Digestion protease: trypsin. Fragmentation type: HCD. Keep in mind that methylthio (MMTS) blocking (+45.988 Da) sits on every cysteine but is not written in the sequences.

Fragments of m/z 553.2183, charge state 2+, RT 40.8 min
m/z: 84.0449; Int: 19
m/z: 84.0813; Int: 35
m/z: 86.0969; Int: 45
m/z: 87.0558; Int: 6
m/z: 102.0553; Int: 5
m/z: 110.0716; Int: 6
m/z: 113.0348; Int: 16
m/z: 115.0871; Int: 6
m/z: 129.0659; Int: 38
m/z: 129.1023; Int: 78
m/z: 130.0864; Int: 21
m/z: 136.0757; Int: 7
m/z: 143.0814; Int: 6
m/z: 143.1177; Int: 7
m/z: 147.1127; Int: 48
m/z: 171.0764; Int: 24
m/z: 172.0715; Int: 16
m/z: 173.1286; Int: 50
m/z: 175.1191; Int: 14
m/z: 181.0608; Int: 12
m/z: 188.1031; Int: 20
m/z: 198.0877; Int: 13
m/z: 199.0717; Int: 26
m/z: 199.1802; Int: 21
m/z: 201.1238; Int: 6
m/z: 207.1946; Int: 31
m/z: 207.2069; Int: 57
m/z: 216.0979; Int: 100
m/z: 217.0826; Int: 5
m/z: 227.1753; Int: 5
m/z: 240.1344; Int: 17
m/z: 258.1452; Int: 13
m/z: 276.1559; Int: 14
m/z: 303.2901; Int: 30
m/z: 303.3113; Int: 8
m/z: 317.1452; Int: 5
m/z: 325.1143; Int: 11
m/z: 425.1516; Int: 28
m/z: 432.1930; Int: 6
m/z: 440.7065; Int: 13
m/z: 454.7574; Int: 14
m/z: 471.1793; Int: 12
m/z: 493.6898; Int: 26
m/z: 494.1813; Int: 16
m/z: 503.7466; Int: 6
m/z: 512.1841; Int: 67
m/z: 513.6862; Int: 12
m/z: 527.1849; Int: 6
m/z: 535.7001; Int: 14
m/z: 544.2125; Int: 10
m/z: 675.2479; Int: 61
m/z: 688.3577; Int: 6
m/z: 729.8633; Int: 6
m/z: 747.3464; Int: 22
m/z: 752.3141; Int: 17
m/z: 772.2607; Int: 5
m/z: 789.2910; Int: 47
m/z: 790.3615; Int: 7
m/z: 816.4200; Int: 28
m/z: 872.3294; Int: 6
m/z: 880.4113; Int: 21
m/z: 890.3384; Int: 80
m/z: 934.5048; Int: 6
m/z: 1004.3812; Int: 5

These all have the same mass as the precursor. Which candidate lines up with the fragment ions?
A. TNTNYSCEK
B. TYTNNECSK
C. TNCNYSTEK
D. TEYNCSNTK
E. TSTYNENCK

Selected: A, TNTNYSCEK. b and y ions matched in the spectrum: 10 for A, 3 for B, 5 for C, 2 for D and 2 for E.

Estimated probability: 0.99
Peak assignments: immonium E-H2O 84.0449, immonium K-NH3 84.0813, immonium N 87.0558, immonium E 102.0553, y1-H2O 129.1023, y1-NH3 130.0864, immonium Y 136.0757, y1 147.1127, a2 188.1031, b2-H2O 198.0877, b2-NH3 199.0717, b2 216.0979, y2-H2O 258.1452, y2 276.1559, b3 317.1452, y3 425.1516, y8-H2O(2+) 493.6898, y4 512.1841, parent-H2O(2+) 544.2125, y5 675.2479, y6-NH3 772.2607, y6 789.2910, y7-H2O 872.3294, y7 890.3384, y8 1004.3812